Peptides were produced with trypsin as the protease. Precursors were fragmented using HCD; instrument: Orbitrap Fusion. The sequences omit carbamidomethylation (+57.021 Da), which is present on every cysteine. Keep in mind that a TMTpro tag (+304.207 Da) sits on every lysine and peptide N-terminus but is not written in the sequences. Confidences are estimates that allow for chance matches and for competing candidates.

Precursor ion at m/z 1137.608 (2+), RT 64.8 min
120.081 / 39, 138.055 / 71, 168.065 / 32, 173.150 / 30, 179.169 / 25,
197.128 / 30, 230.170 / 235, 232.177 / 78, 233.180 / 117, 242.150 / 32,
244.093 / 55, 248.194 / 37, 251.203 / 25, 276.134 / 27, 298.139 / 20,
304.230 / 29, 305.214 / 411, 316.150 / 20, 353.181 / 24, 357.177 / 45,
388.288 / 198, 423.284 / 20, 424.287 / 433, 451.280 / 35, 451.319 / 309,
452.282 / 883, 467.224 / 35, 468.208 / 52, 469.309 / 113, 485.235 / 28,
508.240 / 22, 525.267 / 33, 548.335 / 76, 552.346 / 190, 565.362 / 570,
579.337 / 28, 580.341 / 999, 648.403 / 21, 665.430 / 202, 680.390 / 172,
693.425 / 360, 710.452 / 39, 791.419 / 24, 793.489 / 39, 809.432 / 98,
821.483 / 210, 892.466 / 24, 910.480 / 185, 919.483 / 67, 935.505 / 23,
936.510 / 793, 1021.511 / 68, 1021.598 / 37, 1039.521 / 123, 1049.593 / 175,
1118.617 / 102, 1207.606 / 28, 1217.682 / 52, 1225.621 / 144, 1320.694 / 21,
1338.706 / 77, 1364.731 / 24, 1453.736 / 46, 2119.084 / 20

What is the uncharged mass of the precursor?
A neutral mass of 2273.201 Da follows from (m/z − 1.00728) × 2.

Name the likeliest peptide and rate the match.
- FQIQDISVETEDNK (99%)

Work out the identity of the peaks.
580.341 [b2]; 452.282 [b1]; 936.510 [b5]; 565.362 [y2]; 424.287 [a1]; 305.214 [cleaved tag]; 693.425 [b3]; 451.319 [y1]; 821.483 [b4]; 665.430 [a3]; 552.346 [a2]; 910.480 [y5]; 1049.593 [b6]; 680.390 [y3]; 1225.621 [y8]; 1039.521 [y6]; 1118.617 [b7-H2O]; 809.432 [y4]; 1338.706 [y9]; 548.335 [y2-NH3]; 1021.511 [y6-H2O]; 919.483 [b5-NH3]; 244.093 [int QD]; 1217.682 [b8-H2O]; 1453.736 [y10]; 357.177 [int IQD]; 793.489 [a4]; 120.081 [immonium F]; 1021.598 [a6]; 242.150 [int QI]; 485.235 [int QIQD]; 1207.606 [y8-H2O]; 892.466 [y5-H2O]; 791.419 [y4-H2O]; 1364.731 [b9]; 1320.694 [y9-H2O]; 316.150 [int DIS]; 298.139 [int DIS-H2O]

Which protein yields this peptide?
Spectrin beta chain, non-erythrocytic 2 (Sptbn2, Q9QWN8), residues 160 to 173 (shared; other genes: 1).

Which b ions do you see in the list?
b1, b2, b3, b4, b5, b6 and b9.